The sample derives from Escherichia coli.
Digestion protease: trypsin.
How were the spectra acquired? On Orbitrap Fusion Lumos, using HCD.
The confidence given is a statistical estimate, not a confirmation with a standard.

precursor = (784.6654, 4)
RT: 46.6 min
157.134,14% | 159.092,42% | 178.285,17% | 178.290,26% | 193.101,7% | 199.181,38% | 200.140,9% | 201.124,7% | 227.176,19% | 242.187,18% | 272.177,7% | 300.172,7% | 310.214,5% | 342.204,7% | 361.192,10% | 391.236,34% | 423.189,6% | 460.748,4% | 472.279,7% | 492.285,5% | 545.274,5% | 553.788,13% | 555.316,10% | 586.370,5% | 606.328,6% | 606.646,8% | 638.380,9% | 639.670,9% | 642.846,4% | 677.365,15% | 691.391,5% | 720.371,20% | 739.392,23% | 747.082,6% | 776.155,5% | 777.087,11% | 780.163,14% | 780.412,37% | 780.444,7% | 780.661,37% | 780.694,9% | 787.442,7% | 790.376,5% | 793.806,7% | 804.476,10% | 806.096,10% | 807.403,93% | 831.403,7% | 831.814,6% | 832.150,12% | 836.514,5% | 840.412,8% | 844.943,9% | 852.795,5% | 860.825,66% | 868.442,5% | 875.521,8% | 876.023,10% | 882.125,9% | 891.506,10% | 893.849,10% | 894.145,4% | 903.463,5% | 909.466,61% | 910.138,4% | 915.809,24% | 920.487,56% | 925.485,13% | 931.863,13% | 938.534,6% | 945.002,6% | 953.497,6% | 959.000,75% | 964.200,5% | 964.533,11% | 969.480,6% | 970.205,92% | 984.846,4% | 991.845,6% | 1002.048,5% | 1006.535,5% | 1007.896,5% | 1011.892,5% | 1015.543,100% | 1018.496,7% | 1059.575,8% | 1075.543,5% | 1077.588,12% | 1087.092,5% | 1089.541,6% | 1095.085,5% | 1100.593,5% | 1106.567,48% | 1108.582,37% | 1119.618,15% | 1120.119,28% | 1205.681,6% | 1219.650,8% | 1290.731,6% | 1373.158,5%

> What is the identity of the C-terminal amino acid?
Lysine (K).

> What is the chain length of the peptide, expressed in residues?
28 amino acid residues.

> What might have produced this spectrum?
ALQGAHLLSWKPAGEEEVLWLSNNTPFK
Match confidence: 0.99
Other contenders: n/a

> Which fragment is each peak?
y3: 391.236
y4: 492.285
y5: 606.328
y6: 720.371
y7: 807.403
y8: 920.487
y8++: 460.748
y9: 1106.567
y9++: 553.788
y10: 1219.650
b7: 691.391
b8: 804.476
b9: 891.506
b10: 1077.588
b11: 1205.681
b16++: 844.943
b17++: 909.466
b17+++: 606.646
b18++: 959.000
b18+++: 639.670
b19++: 1015.543
b19+++: 677.365
b20++: 1108.582
b20+++: 739.392
b21+++: 777.087
b22+++: 806.096
b24+++: 882.125
b25+++: 915.809
y7-NH3: 790.376
y8-NH3: 903.463
y9-NH3: 1089.541
y9-NH3++: 545.274
b8-NH3: 787.442
b10-H2O: 1059.575
b19-H2O++: 1006.535
a2: 157.134
precursor-H2O++++: 780.163
internal LL-CO: 199.181
internal LS: 201.124
internal LL: 227.176
internal LW-CO: 272.177
internal LW: 300.172
internal EVL: 342.204
W immonium: 159.092
precursor-H2O++++ M+1: 780.412
precursor-H2O++++ M+2: 780.661